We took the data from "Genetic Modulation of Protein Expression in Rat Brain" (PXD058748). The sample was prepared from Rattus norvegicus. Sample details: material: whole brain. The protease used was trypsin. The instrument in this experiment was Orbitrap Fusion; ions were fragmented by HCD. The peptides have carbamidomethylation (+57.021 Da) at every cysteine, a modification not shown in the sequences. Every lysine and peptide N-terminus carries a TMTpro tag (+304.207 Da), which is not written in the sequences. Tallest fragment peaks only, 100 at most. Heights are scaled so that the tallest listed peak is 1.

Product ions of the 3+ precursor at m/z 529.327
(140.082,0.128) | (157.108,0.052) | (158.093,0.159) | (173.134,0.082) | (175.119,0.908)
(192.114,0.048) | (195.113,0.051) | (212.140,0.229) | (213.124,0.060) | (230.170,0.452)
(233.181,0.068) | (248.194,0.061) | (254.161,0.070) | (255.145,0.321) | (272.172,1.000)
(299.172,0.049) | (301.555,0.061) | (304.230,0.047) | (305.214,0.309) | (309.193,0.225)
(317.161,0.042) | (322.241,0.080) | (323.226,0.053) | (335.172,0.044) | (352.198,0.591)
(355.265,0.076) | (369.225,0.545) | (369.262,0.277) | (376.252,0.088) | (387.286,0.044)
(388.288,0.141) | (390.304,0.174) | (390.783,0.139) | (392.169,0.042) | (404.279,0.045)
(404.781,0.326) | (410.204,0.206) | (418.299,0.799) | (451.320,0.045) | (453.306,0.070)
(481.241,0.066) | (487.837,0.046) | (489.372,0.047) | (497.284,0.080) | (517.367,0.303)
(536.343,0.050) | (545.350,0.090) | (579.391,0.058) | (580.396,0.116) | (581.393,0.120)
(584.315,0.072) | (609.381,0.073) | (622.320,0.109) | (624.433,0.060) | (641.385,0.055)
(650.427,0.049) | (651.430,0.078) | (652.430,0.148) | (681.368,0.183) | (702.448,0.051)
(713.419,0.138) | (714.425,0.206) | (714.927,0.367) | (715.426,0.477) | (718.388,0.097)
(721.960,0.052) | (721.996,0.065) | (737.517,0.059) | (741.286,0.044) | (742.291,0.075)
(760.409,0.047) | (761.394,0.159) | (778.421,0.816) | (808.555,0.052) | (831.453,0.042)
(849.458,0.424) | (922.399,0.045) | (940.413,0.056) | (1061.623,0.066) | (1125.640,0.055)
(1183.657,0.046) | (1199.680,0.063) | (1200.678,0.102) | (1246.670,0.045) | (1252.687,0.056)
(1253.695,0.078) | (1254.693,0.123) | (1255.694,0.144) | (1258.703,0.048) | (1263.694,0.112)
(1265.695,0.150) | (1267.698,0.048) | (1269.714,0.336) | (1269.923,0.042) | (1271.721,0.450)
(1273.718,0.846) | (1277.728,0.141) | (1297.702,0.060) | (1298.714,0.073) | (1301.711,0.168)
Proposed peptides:
1. KAPPSQPPR, probability 99%
PTMs: only the fixed ones; Formula: C59[13C]14H122N16[15N]4O18; Theoretical neutral mass: 1584.9597 Da; Backbone bonds with an ion: 8 of 8; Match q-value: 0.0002; Protein match: Contactin-1 (Cntn1, Q63198); Precursor neutral mass: 1584.959 Da
Ion assignments: y1-H2O (157.108), y1-NH3 (158.093), y1 (175.119), y2-H2O (254.161), y2-NH3 (255.145), y2 (272.172), tag ion (305.214), y3-NH3 (352.198), y3 (369.225), b1^2 (369.262), b2^2 (404.781), int PPSQ (410.204), b3^2 (453.306), y4 (497.284), b5-H2O^2 (536.343), b5^2 (545.350), y5 (584.315), b6^2 (609.381), y6 (681.368), b1 (737.517), y7-H2O (760.409), y7-NH3 (761.394), y7 (778.421), b2 (808.555), y8-H2O (831.453), y8 (849.458)